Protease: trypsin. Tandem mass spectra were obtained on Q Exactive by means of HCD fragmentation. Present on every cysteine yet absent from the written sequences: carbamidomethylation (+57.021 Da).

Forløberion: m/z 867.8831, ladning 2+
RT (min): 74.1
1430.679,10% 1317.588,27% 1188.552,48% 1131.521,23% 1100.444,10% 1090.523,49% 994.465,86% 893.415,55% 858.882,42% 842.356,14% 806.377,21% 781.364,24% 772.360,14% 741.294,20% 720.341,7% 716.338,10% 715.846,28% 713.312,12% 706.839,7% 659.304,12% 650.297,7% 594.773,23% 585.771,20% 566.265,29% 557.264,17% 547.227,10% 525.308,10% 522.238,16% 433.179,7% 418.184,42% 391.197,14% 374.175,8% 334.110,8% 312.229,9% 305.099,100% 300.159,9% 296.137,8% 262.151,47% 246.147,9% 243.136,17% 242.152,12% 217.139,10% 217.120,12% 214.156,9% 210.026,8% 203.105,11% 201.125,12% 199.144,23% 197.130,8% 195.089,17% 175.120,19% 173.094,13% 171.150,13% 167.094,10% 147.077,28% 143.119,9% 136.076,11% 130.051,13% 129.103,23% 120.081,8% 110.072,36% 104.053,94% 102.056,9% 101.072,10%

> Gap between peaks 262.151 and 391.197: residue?
Observed difference: 129.046. Matching residue: glutamate (E). Residue mass: 129.043.

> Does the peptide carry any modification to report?
Yes. Present: acetylation on the N-terminus.

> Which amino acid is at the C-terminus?
R (arginine).

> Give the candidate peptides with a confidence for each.
* (ac)-MMLEGHTSGNIMESR (confidence 0.99)

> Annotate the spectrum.
mz,ion
102.056,imm E
104.053,imm M
110.072,imm H
167.094,internal-GH-CO
175.120,y1
195.089,internal-GH
243.136,internal-LE
262.151,y2
296.137,internal-GHT
305.099,b2
374.175,internal-MLE
391.197,y3
418.184,b3
522.238,y4
547.227,b4
557.264,y10-H2O²⁺
566.265,y10²⁺
585.771,y11-H2O²⁺
594.773,y11²⁺
650.297,y12-H2O²⁺
659.304,y12²⁺
706.839,y13-H2O²⁺
713.312,a6
715.846,y13²⁺
741.294,b6
772.360,y14-H2O²⁺
781.364,y14²⁺
806.377,y7
842.356,b7
858.882,p-H2O²⁺
893.415,y8
994.465,y9
1100.444,b10
1131.521,y10
1188.552,y11
1317.588,y12
1430.679,y13

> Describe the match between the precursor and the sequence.
Error -1.1 ppm vs. calculated m/z 867.8840.

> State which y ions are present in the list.
y1, y2, y3, y4, y7, y8, y9, y10, y11, y12, y13 and y14.

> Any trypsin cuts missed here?
Zero missed sites.

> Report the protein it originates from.
RRM domain-containing protein (AXG93_4324s1470, A0A176W012), residues 1 to 15.